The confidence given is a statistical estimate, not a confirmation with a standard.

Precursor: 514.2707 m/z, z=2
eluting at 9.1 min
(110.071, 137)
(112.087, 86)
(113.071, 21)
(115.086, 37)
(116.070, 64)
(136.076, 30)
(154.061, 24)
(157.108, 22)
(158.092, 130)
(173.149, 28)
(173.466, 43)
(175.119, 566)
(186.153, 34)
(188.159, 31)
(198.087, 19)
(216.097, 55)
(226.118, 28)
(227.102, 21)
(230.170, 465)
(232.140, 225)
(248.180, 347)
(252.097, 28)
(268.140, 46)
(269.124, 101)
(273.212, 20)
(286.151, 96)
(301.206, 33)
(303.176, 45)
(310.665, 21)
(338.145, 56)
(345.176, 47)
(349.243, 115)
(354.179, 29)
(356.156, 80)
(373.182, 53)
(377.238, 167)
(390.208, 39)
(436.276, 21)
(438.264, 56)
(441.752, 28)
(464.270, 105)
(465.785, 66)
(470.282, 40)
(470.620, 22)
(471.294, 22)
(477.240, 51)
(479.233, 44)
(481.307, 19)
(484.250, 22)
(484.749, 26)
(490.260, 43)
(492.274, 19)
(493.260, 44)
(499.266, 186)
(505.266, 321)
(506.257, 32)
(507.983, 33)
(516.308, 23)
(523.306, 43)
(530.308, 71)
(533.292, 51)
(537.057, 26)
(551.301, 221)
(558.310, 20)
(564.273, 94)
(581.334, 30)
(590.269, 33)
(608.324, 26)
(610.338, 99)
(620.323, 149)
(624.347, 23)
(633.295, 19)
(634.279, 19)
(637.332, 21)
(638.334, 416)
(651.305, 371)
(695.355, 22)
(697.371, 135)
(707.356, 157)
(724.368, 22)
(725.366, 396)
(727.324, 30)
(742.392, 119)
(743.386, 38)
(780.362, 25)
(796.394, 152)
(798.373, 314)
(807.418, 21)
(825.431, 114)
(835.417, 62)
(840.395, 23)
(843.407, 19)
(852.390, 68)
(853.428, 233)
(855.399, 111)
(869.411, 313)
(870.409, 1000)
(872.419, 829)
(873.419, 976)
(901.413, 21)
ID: [+229.1629]-FSSSSQR
Confidence: high, 99%
Alternatives: none
Elemental formula: C40[13C]4H71N12[15N]O15
Calculated monoisotopic mass: 1026.5297 Da
Precursor mass error: -2.8 ppm
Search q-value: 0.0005
From protein: Pru domain-containing protein (CTHT_0057900, G0SCN9)
Residues: 94-100
Protein's organism: Chaetomium thermophilum
Neutral mass: 1026.527 Da
Residues the ladder does not order: none
Labelled peaks: y(1) 175.119; y(2) 303.176; y(3) 390.208; y(4) 477.240; y(5) 564.273; y(6) 651.305; b(1) 377.238; b(2) 464.270; b(3) 551.301; b(4) 638.334; b(5) 725.366; b(6) 853.428; y(1)-H2O 157.108; y(1)-NH3 158.092; y(2)-NH3 286.151; y(3)-NH3 373.182; y(6)-H2O 633.295; y(6)-NH3 634.279; b(3)-H2O 533.292; b(4)-H2O 620.323; b(5)-H2O 707.356; b(6)-H2O 835.417; a(1) 349.243; a(2) 436.276; a(3) 523.306; a(4) 610.338; a(5) 697.371; a(6) 825.431; precursor-H2O++ 505.266; immonium R-NH3 112.087; whole tag 230.170
Probably mixed in: [+229.1629]-AHWGDGR/2 at m/z 514.27, with y(2) 232.140; b(2) 438.264; y(5) 590.269; b(3) 624.347; y(6) 727.324; b(5) 796.394

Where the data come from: Taxon: Thermochaetoides thermophila. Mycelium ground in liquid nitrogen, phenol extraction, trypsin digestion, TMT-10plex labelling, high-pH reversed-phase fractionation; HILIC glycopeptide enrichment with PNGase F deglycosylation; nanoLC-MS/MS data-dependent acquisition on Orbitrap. Sample conditions: strain: CGMCC 3.17990; material: mycelium; medium: CCM medium; time: 3 days growth; temperature: 30, 50 and 55 °C mixed in one TMT set; fraction: 18. Protease: trypsin. Spectra from Q Exactive Plus, fragmentation method HCD.